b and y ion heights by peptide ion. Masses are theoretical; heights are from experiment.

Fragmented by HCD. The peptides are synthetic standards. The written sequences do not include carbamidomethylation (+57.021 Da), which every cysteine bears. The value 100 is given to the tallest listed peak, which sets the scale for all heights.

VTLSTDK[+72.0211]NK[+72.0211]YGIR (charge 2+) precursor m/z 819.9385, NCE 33
175.119 ... 30% y1
201.123 ... 45% b2
288.203 ... 6% y2
314.207 ... 3% b3
345.224 ... 33% y3
401.239 ... 4% b4
508.288 ... 39% y4
511.785 ... 4% y7^2+
569.299 ... 3% y8^2+
617.314 ... 2% b6
619.822 ... 3% y9^2+
663.338 ... 2% y10^2+
708.404 ... 20% y5
719.880 ... 5% y11^2+
822.447 ... 50% y6
931.473 ... 2% b8
1022.563 ... 47% y7
1131.589 ... 10% b9
1137.590 ... 54% y8
1238.638 ... 61% y9
1325.670 ... 100% y10
1438.754 ... 35% y11
1539.801 ... 6% y12

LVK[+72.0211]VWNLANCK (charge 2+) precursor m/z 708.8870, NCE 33
147.113 ... 5% y1
213.160 ... 19% b2
413.276 ... 100% b3
492.223 ... 6% y4
512.344 ... 8% b4
605.308 ... 2% y5
698.424 ... 2% b5
812.466 ... 2% b6
925.551 ... 1% b7

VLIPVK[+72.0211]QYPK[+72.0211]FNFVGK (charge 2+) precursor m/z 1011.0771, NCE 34
147.113 ... 6% y1
204.134 ... 21% y2
213.160 ... 71% b2
303.203 ... 13% y3
326.244 ... 4% b3
423.297 ... 3% b4
450.271 ... 10% y4
504.779 ... 2% y8^2+
564.314 ... 16% y5
586.311 ... 1% y9^2+
711.382 ... 18% y6
722.481 ... 1% b6
750.398 ... 4% y11^2+
848.459 ... 15% y13^2+
850.540 ... 1% b7
905.001 ... 2% y14^2+
911.499 ... 5% y7
1008.551 ... 100% y8
1013.603 ... 2% b8
1171.615 ... 49% y9
1299.673 ... 16% y10
1499.789 ... 18% y11
1598.858 ... 3% y12
1695.911 ... 27% y13
1808.995 ... 1% y14

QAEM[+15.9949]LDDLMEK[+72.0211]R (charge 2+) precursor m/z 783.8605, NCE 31
175.119 ... 72% y1
200.103 ... 39% b2
329.146 ... 24% b3
375.235 ... 61% y2
476.181 ... 6% b4
504.278 ... 34% y3
589.265 ... 4% b5
619.791 ... 2% y9^2+
635.318 ... 35% y4
748.402 ... 34% y5
863.429 ... 46% y6
932.403 ... 1% b8
978.456 ... 100% y7
1091.540 ... 41% y8
1238.576 ... 16% y9
1367.618 ... 7% y10

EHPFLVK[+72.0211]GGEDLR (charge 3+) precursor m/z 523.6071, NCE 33
175.119 ... 10% y1
266.640 ... 1% y4^2+
267.109 ... 22% b2
288.203 ... 53% y2
295.151 ... 1% y5^2+
323.661 ... 1% y6^2+
364.162 ... 3% b3
403.230 ... 9% y3
423.719 ... 8% y7^2+
462.253 ... 1% b7^2+
473.254 ... 1% y8^2+
511.230 ... 14% b4
532.273 ... 5% y4
589.294 ... 16% y5
624.314 ... 30% b5
646.315 ... 100% y6
651.856 ... 1% y11^2+
723.382 ... 20% b6
846.432 ... 30% y7
923.499 ... 1% b7
945.500 ... 3% y8
1058.584 ... 1% y9
1205.652 ... 1% y10

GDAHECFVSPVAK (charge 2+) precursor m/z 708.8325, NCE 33
147.113 ... 49% y1
173.056 ... 2% b2
218.150 ... 100% y2
244.093 ... 2% b3
317.218 ... 12% y3
381.152 ... 47% b4
409.150 ... 3% b7^2+
414.271 ... 93% y4
458.685 ... 2% b8^2+
501.303 ... 53% y5
502.201 ... 15% b9^2+
510.194 ... 53% b5
550.727 ... 24% b10^2+
587.290 ... 48% y10^2+
600.372 ... 14% y6
622.808 ... 30% y11^2+
670.225 ... 31% b6
747.440 ... 18% y7
817.293 ... 50% b7
907.471 ... 54% y8
916.362 ... 49% b8
1003.394 ... 70% b9
1036.513 ... 67% y9
1100.447 ... 6% b10
1173.572 ... 10% y10
1199.515 ... 23% b11
1244.609 ... 2% y11
1270.552 ... 9% b12

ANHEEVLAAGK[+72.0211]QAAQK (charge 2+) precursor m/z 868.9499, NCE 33
147.113 ... 17% y1
186.087 ... 3% b2
275.171 ... 20% y2
323.146 ... 82% b3
346.208 ... 40% y3
417.246 ... 49% y4
452.189 ... 66% b4
468.233 ... 2% b9^2+
545.304 ... 39% y5
581.231 ... 100% b5
596.801 ... 4% b11^2+
660.831 ... 3% b12^2+
680.300 ... 94% b6
696.349 ... 7% b13^2+
745.420 ... 14% y6
776.410 ... 24% y14^2+
793.384 ... 54% b7
802.442 ... 61% y7
864.421 ... 48% b8
873.479 ... 71% y8
935.458 ... 34% b9
944.516 ... 98% y9
992.480 ... 14% b10
1057.600 ... 99% y10
1156.668 ... 45% y11
1192.596 ... 14% b11
1285.711 ... 60% y12
1320.654 ... 9% b12
1391.691 ... 8% b13
1414.754 ... 47% y13
1462.729 ... 7% b14

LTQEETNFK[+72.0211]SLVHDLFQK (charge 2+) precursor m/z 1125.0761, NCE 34
147.113 ... 33% y1
215.139 ... 38% b2
275.171 ... 19% y2
422.240 ... 33% y3
472.240 ... 18% b4
535.324 ... 31% y4
601.283 ... 12% b5
650.351 ... 39% y5
787.410 ... 100% y6
886.478 ... 51% y7
963.442 ... 16% b8
999.562 ... 21% y8
1086.594 ... 70% y9
1163.558 ... 10% b9
1286.710 ... 53% y10
1363.674 ... 14% b11
1433.779 ... 30% y11
1547.822 ... 24% y12
1648.869 ... 22% y13